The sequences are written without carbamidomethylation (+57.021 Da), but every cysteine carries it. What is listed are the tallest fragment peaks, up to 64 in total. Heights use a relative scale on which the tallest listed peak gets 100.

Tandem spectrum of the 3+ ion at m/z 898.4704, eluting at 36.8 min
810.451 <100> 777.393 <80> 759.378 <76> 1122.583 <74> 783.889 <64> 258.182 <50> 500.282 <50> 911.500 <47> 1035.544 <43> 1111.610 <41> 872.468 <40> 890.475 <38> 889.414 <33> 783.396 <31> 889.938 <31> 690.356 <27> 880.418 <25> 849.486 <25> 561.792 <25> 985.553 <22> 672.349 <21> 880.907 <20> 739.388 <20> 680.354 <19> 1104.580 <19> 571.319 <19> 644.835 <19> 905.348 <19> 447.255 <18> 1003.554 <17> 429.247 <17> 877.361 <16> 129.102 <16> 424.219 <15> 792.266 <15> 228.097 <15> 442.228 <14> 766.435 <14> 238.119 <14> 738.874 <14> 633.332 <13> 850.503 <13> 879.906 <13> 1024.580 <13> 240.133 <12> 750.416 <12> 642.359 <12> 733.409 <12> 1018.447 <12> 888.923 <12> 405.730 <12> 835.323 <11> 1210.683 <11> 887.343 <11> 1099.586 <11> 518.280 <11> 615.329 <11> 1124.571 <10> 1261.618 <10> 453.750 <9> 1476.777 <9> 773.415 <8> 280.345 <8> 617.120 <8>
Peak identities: 129.102 y1-H2O; 240.133 internal PAA; 405.730 y9++; 500.282 y5; 571.319 y6; 642.359 y7; 810.451 y9; 889.938 y19-H2O++; 911.500 y10; 1024.580 y11; 1111.610 y12; 1210.683 y13
Proposed sequence: SGMPVLVNVGESPSEVSLTPAAAPAANK (prob. 90%)
Elemental formula: C116H193N31O40S | Calculated monoisotopic mass: 2692.3742 Da | Precursor mass error: +5.6 ppm | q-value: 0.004 | Measured neutral mass: 2692.389 Da | Order taken from the database: S1-E15, P20-A21, P24-K28

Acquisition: The digest was prepared with trypsin. The fragmentation method was HCD, and the measurements were made on LTQ Orbitrap Elite.